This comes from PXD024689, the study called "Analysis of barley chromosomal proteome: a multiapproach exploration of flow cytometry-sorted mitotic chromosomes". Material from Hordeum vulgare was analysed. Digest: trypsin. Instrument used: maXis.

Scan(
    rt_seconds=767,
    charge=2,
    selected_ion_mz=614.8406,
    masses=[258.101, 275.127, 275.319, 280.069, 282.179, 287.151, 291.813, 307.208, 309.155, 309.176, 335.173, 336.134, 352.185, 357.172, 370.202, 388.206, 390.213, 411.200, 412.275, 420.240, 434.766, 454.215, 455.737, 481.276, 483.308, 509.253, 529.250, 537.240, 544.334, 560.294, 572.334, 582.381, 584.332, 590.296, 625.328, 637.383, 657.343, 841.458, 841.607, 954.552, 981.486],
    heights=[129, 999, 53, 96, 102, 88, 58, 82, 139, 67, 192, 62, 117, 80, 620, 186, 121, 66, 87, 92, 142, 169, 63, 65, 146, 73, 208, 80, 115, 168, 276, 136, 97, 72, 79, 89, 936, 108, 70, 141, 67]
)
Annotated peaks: b2 275.13, y3 335.17, b3-H2O 370.20, b3 388.21, internal PPGAM 454.22, a5 544.33, y6 560.29, b5 572.33, y7 657.34, y9 841.46, y10 954.55
Plausible peptides:
1. HHIALPPGAMGK	0.90
Calculated mass: 1227.6546 Da | Explained intensity: 58% | Backbone bonds with an ion: 5 of 11 | Species: Hordeum vulgare | Neutral mass: 1227.667 Da | Residues the ladder does not order: A4-L5, P7-A9, M10-K12